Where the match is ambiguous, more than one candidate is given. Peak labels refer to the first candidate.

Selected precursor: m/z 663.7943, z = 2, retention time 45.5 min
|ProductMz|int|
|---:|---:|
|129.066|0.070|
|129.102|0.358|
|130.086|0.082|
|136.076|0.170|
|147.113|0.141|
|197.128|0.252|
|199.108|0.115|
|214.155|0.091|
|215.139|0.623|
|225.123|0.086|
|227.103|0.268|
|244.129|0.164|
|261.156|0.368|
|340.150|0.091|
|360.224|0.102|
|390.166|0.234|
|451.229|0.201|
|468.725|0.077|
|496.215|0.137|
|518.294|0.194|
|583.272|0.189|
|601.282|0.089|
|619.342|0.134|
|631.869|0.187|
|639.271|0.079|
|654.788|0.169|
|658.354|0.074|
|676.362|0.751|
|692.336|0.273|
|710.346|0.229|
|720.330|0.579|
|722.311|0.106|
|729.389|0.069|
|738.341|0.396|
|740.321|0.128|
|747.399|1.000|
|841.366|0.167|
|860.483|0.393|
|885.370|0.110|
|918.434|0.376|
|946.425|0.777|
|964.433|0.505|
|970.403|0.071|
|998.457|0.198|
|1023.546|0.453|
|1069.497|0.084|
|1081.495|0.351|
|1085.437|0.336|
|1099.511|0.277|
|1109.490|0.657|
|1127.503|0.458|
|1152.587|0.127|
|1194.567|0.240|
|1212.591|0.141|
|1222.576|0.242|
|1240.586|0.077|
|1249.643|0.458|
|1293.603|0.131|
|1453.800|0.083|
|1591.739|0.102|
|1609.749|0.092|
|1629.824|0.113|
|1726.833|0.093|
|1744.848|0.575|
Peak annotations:
214.155: a(2)
225.123: b(2)-17
340.150: b(3)-17
639.271: y(5)
654.788: parent-18^2+
722.311: y(6)-18
740.321: y(6)
841.366: y(7)
970.403: y(8)
1085.437: y(9)
First choice: QIDETTSDFDR (confidence 90%)
PTMs: none; Formula: C54H83N15O24; Intensity explained: 8%; Order not fixed by the main ion series: Q1-I2, S7-R11
Another precursor seems to contribute: EIDKDHPEYLAGTGTVNK, charge 3, m/z 663.00; its peaks: y(1) 147.113, y(2) 261.156, y(3) 360.224, y(5) 518.294, b(5) 601.282, y(6) 619.342, y(7) 676.362, b(6) 738.341, y(8) 747.399, y(9) 860.483, b(8) 964.433, y(10) 1023.546, b(9) 1127.503, y(11) 1152.587, b(10) 1240.586, y(12) 1249.643, y(15) 1629.824, b(16) 1726.833, y(16) 1744.848

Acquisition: Enzymatic digestion was performed using trypsin. For these measurements the instrument was Orbitrap Exploris 480.